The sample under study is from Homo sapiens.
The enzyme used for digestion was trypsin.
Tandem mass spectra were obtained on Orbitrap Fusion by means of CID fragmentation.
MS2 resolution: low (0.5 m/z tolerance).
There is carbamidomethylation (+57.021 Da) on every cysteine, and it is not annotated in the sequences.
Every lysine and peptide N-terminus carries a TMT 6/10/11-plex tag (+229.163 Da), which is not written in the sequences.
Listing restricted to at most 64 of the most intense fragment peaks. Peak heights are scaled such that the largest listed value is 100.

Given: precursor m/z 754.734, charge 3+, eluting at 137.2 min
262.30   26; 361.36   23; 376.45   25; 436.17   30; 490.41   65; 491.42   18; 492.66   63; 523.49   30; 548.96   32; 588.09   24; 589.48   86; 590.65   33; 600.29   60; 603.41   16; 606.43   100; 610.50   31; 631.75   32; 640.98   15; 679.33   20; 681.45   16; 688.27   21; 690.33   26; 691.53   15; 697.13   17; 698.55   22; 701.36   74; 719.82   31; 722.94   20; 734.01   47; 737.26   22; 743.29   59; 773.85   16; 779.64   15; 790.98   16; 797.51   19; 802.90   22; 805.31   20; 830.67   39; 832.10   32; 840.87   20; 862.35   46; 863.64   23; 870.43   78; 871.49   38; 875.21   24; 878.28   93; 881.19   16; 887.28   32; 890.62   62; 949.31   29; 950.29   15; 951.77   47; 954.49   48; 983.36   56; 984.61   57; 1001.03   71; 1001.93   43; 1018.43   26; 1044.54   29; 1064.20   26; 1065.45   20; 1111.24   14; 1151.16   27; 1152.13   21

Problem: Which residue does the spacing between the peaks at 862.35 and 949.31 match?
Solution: The gap comes to 86.96. The residue that fits is serine (S), residue mass 87.03.

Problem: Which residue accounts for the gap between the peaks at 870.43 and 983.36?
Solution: The step is 112.93; leucine or isoleucine (L/I) has residue mass 113.08 and matches it.

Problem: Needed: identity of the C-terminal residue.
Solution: Arginine, i.e. R.

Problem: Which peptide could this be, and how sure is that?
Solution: M(+15.99)VIPALIQSDSGDSIEVSR
Conf.: 99%

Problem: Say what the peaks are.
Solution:
y2+: 262.30
y3+: 361.36
y4+: 490.41
y4+ M+1: 491.42
b3+: 589.48
b3+ M+1: 590.65
b9++: 600.29
y5+: 603.41
y6+: 690.33
y6+ M+1: 691.53
y13++: 697.13
b11++: 701.36
y7+: 805.31
b14++: 830.67
y8+: 862.35
b6+: 870.43
b6+ M+1: 871.49
b15++: 887.28
y9+: 949.31
y9+ M+1: 950.29
b16++: 951.77
b7+: 983.36
b17++: 1001.03
b18++: 1044.54

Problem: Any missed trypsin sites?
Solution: Missed cleavages: none.